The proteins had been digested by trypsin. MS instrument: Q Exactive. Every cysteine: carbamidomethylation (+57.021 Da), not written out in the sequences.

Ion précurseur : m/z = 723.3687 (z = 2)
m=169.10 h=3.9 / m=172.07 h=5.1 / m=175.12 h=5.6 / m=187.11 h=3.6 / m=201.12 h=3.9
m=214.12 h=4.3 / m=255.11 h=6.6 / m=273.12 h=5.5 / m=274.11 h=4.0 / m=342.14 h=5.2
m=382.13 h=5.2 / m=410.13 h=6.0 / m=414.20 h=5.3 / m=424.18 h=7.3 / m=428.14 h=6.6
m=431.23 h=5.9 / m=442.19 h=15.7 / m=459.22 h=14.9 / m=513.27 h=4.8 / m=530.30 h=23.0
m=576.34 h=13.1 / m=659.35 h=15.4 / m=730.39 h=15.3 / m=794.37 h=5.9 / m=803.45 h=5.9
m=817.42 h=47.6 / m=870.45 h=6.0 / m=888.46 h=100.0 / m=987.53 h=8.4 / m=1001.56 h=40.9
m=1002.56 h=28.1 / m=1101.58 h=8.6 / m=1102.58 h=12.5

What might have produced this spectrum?
VSGTNVASAEGANLR
Assignment confidence: near certain

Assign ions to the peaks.
- 169.10: b2-H2O
- 175.12: y1
- 187.11: b2
- 214.12: int NV
- 255.11: int GTN-H2O
- 273.12: int GTN
- 431.23: a5
- 442.19: b5-NH3
- 459.22: b5
- 513.27: y5-NH3
- 530.30: y5
- 659.35: y6
- 730.39: y7
- 817.42: y8
- 870.45: y9-H2O
- 888.46: y9
- 987.53: y10
- 1101.58: y11

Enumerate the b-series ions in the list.
b2 and b5.